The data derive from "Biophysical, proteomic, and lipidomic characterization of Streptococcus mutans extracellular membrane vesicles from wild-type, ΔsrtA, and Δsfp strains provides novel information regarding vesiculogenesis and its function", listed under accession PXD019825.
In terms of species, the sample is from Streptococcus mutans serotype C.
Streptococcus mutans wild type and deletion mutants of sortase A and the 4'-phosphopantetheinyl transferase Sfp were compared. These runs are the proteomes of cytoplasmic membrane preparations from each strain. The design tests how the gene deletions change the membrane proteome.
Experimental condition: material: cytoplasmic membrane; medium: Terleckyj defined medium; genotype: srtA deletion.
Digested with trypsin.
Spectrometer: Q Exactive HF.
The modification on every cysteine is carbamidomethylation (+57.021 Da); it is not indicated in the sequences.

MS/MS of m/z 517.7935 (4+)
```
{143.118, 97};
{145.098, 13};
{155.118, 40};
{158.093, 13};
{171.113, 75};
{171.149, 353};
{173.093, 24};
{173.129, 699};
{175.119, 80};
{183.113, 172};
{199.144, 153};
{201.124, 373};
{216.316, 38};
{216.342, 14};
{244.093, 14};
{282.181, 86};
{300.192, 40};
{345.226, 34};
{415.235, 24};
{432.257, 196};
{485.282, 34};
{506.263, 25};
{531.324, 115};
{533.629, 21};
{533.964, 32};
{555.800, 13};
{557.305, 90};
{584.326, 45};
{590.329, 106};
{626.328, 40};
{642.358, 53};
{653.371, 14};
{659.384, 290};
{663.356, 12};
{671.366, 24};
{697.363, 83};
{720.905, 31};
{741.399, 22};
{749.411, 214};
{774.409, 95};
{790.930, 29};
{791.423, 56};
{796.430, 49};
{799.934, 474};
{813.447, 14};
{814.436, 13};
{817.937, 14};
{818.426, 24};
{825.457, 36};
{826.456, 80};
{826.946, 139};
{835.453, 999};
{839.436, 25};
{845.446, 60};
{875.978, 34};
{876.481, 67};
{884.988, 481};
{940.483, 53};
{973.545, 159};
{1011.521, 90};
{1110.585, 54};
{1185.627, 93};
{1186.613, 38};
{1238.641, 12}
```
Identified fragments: {"y(1)+ +R": 175.12, "y(3)+ +GI": 345.23, "y(4)+ +S": 432.26, "y(5)+ +V": 531.32, "y(6)+ +Q": 659.38, "y(7)+ +D": 774.41, "y(8)+ +A": 845.45, "y(9)+ +K": 973.55, "y(11)+ +PD": 1185.63, "y(12)++ +R": 671.37, "y(13)++ +V": 720.91, "y(14)++ +G": 749.41, "y(15)++ +T": 799.93, "y(15)+++": 533.63, "y(16)++ +A": 835.45, "y(16)+++": 557.31, "y(17)++ +V": 884.99, "y(17)+++": 590.33, "b(2)+ +VT": 201.12, "b(3)+ +V": 300.19, "y(1)-NH3+": 158.09, "y(4)-NH3+": 415.24, "y(6)-NH3+": 642.36, "y(15)-H2O++": 790.93, "y(15)-NH3++": 791.42, "y(16)-H2O++": 826.46, "y(16)-NH3++": 826.95, "y(17)-H2O++": 875.98, "y(17)-NH3++": 876.48, "b(2)-H2O+": 183.11, "b(3)-H2O+": 282.18, "a(2)+": 173.13, "int. VA-CO": 143.12, "int. AT-CO": 145.10, "int. VA": 171.11, "int. VV-CO": 171.15, "int. AT": 173.09, "int. VV": 199.14, "int. DQ": 244.09, "y(15)+++ M+1": 533.96}
What it could be: {"VTVVATGVRPDKADQVSGIR": "confident, 99%"}
Elemental formula: C88H154N28O29
Theoretical neutral mass: 2067.1437 Da
From protein: Cell division protein FtsZ (ftsZ, A0AAX1K0U4)
Organism: Streptococcus mutans
Observed mass: 2067.145 Da
Residues the ladder does not order: V1-T2, P10-D11, G18-I19